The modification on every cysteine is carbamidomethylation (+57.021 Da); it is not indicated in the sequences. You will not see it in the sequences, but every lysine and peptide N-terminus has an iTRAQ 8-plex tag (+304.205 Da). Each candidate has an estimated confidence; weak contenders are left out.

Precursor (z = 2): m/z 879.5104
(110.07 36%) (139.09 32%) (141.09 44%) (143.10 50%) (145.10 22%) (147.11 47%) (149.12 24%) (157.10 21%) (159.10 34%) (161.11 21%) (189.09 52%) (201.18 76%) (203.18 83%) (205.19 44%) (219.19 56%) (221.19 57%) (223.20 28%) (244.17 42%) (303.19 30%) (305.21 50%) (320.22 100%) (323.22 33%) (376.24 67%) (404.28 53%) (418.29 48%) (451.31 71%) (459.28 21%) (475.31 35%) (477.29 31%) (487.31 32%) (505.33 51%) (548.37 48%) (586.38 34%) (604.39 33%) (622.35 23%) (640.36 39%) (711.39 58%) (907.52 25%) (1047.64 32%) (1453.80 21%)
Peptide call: ATYAPVISAEK [very high, 99%]
Formula: C66[13C]14H132N18[15N]2O23
Cleavages seen: 6 of 10
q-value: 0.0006
Observed mass: 1757.006 Da
Stretches of unproven order: P5-V6, I7-E10
Peak labels:
- 451.31: y1
- 376.24: b1
- 711.39: b4
- 640.36: b3
- 1047.64: y7
- 477.29: b2
- 907.52: b6
- 622.35: b3-H2O
- 459.28: b2-H2O

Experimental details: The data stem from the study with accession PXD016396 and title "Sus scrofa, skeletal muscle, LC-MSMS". organism=Sus scrofa domesticus. Conditions of this sample: run type: fraction series; strain: Duroc x Landrace x Large White crossbred; material: longissimus dorsi skeletal muscle; multiplexed diets: control (1.31% lysine), lysine deficiency (0.83% lysine), lysine rescue, pooled reference; fraction: 14. Proteins were cut into peptides with trypsin. Fragmentation: HCD; instrument: Orbitrap Fusion.